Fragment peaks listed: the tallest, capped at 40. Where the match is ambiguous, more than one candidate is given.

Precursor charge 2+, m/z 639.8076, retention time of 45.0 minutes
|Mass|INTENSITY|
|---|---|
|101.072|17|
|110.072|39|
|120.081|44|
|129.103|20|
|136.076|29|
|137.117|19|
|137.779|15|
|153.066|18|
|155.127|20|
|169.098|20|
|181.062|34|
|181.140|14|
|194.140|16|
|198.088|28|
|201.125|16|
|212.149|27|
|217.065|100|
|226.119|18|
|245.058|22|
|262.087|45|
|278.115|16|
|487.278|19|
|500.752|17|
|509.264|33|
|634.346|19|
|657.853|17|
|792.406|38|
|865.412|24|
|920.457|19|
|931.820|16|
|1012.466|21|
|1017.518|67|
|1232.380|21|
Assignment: M(+15.99)NPQSAFFQGK(+8.01)
Certainty: 0.99
Formula: C50[13C]6H83N13[15N]2O17S
Monoisotopic mass: 1277.5954 Da
Mass error: +4.1 ppm
Bonds covered: 7 of 10
Protein's organism: Homo sapiens
Precursor neutral mass: 1277.601 Da
Order not fixed by the main ion series: M1-N2, S5-A6, F8-Q9
What each peak is: 101.07 Imm-Q, 120.08 Imm-F, 137.12 y1-18, 155.13 y1, 198.09 b2-64, 212.15 y2, 226.12 PQ internal, 245.06 b2-17, 262.09 b2, 487.28 y4, 500.75 y9-17^2+, 509.26 y9^2+, 634.35 y5, 792.41 y7, 920.46 y8, 1017.52 y9

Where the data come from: This sample is of Homo sapiens origin. Quantitative proteomic characterization of stomach (gastric) cancer cell lines using a SILAC-labelled reference proteome as an internal standard. Several gastric cancer cell lines (SNU-1, SNU-5, SNU-16, MKN-45, MKN-74) were analysed with replicates and peptide fractionation. Sample conditions: strain: SNU-16; material: cells; health: stomach cancer; fraction: fraction 6. The digest was prepared with trypsin. Setup: Q Exactive, HCD.